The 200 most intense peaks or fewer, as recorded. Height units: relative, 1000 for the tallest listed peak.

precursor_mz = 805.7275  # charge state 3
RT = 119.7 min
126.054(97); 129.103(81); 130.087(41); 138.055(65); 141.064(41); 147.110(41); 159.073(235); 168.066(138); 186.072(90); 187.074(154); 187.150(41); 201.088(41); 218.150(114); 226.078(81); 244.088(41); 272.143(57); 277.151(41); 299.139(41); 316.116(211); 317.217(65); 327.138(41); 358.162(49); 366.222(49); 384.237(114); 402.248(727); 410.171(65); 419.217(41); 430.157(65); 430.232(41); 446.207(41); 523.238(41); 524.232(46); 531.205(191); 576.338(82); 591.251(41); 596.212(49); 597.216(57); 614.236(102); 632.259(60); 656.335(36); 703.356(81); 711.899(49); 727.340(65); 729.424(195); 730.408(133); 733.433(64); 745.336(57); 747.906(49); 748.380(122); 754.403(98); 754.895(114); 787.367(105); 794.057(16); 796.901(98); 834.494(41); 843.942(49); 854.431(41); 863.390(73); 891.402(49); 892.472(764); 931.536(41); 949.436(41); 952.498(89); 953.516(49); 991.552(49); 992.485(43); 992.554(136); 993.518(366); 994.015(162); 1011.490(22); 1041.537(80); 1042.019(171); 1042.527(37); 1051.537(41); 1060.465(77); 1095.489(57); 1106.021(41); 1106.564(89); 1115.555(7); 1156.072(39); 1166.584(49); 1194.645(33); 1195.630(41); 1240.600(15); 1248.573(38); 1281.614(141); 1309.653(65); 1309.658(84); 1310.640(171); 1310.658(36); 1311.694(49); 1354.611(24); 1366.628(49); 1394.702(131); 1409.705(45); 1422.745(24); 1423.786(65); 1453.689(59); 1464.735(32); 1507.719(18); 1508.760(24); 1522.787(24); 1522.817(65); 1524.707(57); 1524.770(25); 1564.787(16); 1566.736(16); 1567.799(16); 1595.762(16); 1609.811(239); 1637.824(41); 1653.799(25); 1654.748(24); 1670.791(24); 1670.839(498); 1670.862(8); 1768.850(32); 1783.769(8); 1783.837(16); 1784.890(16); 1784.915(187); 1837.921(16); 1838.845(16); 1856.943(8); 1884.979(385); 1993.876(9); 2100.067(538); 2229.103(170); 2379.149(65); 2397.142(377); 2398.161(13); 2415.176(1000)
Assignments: 129.103 = y1-H2O | 130.087 = y1-NH3 | 187.074 = b2 | 201.088 = int(AE) | 218.150 = y2 | 316.116 = b3 | 317.217 = y3 | 430.157 = b4 | 430.232 = int(NTTL) | 531.205 = b5 | 576.338 = y6 | 614.236 = b6-H2O | 632.259 = b6 | 703.356 = b12^2 | 727.340 = b7-H2O | 745.336 = b7 | 748.380 = y8 | 754.403 = y14^2 | 892.472 = y16^2 | 992.485 = y10-H2O | 993.518 = y18^2 | 994.015 = y18^2 isotope | 1041.537 = y19-H2O^2 | 1042.019 = y19-NH3^2 | 1042.527 = y19-NH3^2 isotope | 1106.564 = y20-NH3^2 | 1166.584 = y11 | 1281.614 = y12 | 1394.702 = y13 | 1653.799 = y15-NH3 | 1670.839 = y15 | 1884.979 = y17 | 2100.067 = y19 | 2229.103 = y20 | 2415.176 = parent
Possible peptides: {"DAENTTLYILDRFDGDSATVAK": "secure, 99%"}
PTMs: none
Chemical formula: C104H163N27O39
Monoisotopic mass: 2414.1601 Da
Error: +0.2 ppm
Bonds covered: 15 of 21

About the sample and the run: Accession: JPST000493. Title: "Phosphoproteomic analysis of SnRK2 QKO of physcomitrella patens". Phosphopeptide analysis by LC-MS/MS on a TripleTOF 5600; identification with Mascot and label-free quantification with Skyline. Experimental condition: organism: Physcomitrella patens. The peptides result from digestion with trypsin. The peptides were measured on TripleTOF 5600.